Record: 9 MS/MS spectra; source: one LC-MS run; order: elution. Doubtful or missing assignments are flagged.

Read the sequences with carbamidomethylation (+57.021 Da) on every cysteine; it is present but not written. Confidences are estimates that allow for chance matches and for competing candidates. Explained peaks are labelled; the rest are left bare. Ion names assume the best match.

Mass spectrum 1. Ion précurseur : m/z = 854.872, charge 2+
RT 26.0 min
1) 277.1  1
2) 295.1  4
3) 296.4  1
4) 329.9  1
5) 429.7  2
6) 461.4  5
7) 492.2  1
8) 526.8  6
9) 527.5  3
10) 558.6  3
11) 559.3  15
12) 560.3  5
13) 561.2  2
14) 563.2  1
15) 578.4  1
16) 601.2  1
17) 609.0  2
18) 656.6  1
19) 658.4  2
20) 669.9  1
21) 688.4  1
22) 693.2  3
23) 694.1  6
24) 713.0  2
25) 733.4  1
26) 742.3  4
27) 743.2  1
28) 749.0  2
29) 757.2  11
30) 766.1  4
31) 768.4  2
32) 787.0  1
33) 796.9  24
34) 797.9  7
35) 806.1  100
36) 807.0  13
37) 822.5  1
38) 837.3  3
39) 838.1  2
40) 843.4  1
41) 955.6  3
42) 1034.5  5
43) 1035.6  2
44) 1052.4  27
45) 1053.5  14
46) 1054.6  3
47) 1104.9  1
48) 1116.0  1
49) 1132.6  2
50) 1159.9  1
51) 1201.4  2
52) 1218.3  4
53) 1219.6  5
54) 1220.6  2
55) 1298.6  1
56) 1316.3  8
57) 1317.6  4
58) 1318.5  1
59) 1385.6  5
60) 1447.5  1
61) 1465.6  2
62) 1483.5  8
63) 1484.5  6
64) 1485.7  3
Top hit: not identified

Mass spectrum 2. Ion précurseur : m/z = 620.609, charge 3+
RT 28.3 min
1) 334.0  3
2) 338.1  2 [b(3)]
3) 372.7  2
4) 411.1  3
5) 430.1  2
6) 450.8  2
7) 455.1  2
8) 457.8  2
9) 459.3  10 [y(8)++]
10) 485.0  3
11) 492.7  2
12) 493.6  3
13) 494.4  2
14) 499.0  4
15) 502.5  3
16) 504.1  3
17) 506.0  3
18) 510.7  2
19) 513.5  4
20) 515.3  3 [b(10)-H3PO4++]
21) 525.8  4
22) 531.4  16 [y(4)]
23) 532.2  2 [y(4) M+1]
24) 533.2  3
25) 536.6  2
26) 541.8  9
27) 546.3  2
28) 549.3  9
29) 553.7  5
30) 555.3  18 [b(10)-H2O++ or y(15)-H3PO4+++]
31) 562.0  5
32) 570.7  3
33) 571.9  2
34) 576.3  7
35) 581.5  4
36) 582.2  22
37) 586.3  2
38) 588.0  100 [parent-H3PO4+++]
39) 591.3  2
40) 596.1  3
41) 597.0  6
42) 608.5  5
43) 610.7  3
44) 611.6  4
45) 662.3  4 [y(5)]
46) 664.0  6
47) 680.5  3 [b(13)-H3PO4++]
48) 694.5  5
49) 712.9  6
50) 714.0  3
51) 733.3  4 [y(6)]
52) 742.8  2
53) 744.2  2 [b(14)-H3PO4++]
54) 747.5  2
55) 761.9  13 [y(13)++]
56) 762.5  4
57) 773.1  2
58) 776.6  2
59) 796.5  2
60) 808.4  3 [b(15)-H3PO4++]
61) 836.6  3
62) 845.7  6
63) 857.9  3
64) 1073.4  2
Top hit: VAS(ph)PVNKS(ph)PSAMQQQK - favoured, 80%; VAS(ph)PVNKSPS(ph)AMQQQK - outside chance, 15%

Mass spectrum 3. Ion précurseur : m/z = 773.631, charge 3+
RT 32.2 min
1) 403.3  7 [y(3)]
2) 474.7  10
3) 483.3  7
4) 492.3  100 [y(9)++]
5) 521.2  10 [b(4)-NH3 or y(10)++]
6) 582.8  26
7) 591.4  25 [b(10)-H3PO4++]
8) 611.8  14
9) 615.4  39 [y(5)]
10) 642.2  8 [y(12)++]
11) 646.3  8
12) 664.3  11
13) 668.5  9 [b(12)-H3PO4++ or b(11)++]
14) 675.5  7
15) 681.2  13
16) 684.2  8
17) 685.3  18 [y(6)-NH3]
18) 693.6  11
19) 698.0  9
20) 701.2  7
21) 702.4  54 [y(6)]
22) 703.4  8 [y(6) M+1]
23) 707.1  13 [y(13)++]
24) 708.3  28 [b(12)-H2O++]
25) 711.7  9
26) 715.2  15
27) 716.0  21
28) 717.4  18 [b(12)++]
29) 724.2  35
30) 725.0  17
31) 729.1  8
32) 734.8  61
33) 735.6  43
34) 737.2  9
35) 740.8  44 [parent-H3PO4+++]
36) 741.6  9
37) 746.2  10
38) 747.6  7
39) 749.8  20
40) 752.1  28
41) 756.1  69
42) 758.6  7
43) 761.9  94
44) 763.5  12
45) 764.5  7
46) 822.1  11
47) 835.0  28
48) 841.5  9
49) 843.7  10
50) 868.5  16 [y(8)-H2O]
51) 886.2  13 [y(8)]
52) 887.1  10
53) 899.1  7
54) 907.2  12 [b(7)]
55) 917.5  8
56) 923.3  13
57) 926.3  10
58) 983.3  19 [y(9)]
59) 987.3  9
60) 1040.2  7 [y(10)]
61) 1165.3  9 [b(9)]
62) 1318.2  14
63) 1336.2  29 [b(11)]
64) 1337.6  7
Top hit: T(ph)EARS(ph)SDEENGPPSSPDLDR - uncertain, 40%; TEARS(ph)S(ph)DEENGPPSSPDLDR - outside chance, 35%; T(ph)EARSS(ph)DEENGPPSSPDLDR - outside chance, 25%

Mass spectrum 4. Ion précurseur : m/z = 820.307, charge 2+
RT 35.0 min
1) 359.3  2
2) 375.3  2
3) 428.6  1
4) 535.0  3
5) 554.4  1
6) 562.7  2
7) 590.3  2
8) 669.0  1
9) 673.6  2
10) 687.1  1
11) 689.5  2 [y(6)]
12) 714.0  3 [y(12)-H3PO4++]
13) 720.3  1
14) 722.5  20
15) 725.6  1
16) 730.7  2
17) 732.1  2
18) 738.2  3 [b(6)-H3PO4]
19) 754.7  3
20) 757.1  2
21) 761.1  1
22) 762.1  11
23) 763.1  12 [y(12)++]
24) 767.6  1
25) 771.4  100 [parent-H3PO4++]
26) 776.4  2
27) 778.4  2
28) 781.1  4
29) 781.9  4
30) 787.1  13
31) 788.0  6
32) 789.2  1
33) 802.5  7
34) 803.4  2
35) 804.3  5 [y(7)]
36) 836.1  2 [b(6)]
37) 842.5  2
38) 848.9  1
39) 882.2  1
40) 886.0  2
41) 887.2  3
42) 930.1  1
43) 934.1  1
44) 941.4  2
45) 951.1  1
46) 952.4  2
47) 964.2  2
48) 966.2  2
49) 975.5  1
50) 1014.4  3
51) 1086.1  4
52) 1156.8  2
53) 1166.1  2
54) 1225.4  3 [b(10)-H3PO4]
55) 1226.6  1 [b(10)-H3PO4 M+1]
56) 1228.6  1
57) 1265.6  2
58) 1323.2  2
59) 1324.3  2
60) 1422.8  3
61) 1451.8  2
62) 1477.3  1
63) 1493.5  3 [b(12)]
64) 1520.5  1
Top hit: DRS(ph)DS(ph)DDQMLVAK - secure, 99%

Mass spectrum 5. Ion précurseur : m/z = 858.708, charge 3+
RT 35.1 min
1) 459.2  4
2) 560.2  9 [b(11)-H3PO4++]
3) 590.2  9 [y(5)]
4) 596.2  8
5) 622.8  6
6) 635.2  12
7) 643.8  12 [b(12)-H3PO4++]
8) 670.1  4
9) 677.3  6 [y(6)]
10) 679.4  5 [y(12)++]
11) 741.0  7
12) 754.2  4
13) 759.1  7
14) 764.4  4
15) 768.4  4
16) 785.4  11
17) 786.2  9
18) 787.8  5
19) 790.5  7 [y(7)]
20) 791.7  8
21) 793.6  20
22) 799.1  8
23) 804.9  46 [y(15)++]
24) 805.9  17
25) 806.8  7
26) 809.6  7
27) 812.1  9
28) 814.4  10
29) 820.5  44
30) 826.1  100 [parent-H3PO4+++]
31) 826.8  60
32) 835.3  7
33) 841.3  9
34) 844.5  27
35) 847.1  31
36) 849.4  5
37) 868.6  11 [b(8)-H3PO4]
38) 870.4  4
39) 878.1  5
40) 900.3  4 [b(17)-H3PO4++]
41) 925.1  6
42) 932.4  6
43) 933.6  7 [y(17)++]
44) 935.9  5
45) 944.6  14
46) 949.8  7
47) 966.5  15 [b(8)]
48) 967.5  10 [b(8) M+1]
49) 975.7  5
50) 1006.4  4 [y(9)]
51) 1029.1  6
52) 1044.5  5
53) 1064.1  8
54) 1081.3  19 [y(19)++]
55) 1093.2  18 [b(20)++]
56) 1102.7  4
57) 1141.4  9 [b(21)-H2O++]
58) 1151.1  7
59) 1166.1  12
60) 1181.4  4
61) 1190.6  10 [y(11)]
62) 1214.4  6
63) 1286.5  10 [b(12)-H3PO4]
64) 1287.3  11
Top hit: IATQS(ph)QRTPPGS(ph)PSSELSAEDQK - uncertain, 50%; IATQSQRT(ph)PPGS(ph)PSSELSAEDQK - outside chance, 25%; IAT(ph)QSQRTPPGS(ph)PSSELSAEDQK - outside chance, 20%

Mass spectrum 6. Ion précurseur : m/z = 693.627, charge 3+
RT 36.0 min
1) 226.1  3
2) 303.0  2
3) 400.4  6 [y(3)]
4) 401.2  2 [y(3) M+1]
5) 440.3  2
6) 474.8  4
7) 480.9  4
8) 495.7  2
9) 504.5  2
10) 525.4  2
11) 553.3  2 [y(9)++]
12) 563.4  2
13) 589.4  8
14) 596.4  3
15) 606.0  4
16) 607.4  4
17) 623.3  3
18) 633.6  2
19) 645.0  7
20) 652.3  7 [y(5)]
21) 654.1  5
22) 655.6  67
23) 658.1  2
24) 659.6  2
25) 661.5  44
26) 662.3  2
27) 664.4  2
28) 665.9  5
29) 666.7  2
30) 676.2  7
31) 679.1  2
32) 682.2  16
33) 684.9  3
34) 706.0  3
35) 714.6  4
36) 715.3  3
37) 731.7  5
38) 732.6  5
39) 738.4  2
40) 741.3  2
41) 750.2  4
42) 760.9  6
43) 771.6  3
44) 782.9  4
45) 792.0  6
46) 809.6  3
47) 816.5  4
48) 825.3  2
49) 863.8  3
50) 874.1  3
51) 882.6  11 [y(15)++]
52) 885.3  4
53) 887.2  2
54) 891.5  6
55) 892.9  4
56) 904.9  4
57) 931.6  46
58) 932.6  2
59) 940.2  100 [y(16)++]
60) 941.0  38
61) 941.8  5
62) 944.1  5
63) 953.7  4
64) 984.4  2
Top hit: SIDDEITEAKS(ph)GTAT(ph)PQR - uncertain, 60%; SIDDEITEAKSGT(ph)AT(ph)PQR - outside chance, 20%; S(ph)IDDEITEAKSGTAT(ph)PQR - outside chance, 5%

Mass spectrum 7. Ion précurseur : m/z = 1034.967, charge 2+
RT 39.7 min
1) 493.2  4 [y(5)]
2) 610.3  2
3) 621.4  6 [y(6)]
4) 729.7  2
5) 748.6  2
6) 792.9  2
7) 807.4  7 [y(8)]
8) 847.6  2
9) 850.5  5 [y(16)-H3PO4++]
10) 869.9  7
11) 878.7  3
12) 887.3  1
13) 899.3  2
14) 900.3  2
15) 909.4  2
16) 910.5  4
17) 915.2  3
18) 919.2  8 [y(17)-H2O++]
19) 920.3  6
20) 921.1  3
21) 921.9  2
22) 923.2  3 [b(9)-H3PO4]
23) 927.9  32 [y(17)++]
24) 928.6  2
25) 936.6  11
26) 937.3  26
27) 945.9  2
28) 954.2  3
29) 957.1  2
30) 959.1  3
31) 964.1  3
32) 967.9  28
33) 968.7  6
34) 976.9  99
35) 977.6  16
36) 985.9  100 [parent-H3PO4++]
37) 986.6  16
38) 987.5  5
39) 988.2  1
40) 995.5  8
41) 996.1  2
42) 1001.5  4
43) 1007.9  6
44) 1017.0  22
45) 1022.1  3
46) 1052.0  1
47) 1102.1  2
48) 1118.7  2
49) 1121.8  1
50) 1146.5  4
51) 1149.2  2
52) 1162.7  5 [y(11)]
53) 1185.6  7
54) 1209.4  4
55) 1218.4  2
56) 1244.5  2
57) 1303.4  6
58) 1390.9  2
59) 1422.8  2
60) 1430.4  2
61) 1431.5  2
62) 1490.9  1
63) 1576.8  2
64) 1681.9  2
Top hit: LTGSTS(ph)S(ph)LNKLSVQSSGSR - outside chance, 25%; LTGS(ph)TSS(ph)LNKLSVQSSGSR - outside chance, 20%; LTGS(ph)TS(ph)SLNKLSVQSSGSR - outside chance, 15%; LTGST(ph)SS(ph)LNKLSVQSSGSR - outside chance, 10%

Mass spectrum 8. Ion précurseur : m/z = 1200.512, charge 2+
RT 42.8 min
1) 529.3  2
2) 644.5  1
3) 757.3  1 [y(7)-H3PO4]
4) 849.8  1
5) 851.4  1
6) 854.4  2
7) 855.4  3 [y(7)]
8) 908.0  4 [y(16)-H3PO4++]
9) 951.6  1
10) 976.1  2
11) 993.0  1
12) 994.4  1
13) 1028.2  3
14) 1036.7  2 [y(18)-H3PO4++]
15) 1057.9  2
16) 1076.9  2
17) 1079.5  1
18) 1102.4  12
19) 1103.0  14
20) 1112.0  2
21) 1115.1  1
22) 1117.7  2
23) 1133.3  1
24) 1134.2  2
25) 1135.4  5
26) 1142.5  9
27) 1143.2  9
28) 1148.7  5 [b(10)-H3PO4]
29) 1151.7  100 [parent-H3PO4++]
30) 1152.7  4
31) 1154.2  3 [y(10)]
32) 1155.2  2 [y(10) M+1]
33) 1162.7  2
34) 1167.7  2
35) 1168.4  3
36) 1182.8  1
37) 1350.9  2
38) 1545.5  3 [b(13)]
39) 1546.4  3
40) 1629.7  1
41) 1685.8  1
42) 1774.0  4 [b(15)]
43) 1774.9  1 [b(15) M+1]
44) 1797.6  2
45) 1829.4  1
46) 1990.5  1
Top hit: TEQELPRPQS(ph)PSDLDS(ph)LDGR - probable, 90%; TEQELPRPQSPS(ph)DLDS(ph)LDGR - outside chance, 5%

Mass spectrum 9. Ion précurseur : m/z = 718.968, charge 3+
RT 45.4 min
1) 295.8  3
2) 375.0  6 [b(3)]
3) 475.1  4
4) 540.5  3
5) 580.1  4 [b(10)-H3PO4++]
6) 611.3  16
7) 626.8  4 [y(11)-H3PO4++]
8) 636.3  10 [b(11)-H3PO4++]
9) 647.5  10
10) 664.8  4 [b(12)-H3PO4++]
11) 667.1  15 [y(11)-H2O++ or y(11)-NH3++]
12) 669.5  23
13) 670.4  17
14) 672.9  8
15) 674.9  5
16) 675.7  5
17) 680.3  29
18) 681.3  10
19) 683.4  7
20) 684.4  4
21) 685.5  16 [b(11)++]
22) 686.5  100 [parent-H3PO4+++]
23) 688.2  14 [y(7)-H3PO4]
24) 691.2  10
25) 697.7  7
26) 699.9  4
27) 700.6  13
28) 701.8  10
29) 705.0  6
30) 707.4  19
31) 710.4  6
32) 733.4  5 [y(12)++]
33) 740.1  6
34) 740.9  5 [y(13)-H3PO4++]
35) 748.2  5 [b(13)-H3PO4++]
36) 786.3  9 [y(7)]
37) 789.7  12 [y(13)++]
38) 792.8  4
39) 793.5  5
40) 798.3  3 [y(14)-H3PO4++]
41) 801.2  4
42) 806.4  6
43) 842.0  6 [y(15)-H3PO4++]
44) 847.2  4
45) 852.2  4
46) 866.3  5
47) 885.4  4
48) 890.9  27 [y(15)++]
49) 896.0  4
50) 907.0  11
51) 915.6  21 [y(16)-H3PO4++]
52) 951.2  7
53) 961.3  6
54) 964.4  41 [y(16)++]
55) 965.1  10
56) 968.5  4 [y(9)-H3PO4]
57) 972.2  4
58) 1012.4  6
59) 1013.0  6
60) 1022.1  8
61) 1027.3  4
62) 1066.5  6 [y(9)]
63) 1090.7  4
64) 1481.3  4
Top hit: INFSDLDQRS(ph)IGS(ph)DSQGR - uncertain, 60%; INFSDLDQRS(ph)IGSDS(ph)QGR - uncertain, 40%

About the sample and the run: Derived from Mus musculus. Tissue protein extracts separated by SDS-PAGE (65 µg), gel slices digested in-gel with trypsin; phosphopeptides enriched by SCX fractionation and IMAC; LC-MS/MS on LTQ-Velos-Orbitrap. Conditions of this sample: run type: fraction series; material: testis; extract: phosphopeptides, SCX-IMAC enrichment; fraction: 5. The protease used was trypsin. Dissociation method: CID. The fragment scans are low resolution (about ±0.5 m/z).